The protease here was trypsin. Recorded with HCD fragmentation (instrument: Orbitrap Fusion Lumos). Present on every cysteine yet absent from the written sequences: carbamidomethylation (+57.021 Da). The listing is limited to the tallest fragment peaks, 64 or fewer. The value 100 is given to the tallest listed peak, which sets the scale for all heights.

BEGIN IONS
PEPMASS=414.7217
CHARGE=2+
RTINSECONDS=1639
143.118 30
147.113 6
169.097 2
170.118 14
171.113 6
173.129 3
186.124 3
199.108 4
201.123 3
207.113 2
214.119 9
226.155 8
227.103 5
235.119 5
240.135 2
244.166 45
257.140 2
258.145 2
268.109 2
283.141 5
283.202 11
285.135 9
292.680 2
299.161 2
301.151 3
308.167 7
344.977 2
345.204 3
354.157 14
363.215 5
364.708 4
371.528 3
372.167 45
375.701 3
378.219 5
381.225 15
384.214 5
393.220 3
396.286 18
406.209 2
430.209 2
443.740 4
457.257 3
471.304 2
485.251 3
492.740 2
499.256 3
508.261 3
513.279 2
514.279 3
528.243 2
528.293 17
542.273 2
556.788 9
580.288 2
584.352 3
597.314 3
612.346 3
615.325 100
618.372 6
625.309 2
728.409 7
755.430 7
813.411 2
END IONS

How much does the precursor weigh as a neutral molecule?
827.429 Da, obtained as 2 × (m/z − 1.00728).

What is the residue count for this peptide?
7 residues long.

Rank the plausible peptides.
1. (+43.01)-GLSFHPK (confidence 0.85)

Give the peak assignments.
[(147.113, "y1"), (173.129, "internal LS-CO"), (186.124, "a2"), (201.123, "internal LS"), (214.119, "b2"), (226.155, "y2-H2O"), (235.119, "internal HP"), (244.166, "y2"), (257.140, "internal FH-CO"), (283.141, "b3-H2O"), (285.135, "internal FH"), (299.161, "y5-H2O 2+"), (301.151, "b3"), (308.167, "y5 2+"), (354.157, "internal SFH-H2O"), (363.215, "y3-H2O"), (364.708, "y6 2+"), (372.167, "internal SFH"), (381.225, "y3"), (406.209, "p-NH3 2+"), (430.209, "b4-H2O"), (485.251, "internal LSFH"), (528.293, "y4"), (597.314, "y5-H2O"), (615.325, "y5"), (728.409, "y6")]

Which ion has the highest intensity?
m/z 615.325, ion y5, the last 5 residues (SFHPK), charge 1+.

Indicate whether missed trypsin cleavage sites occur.
Missed cleavages: none.

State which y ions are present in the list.
y1, y2, y3, y4, y5 and y6.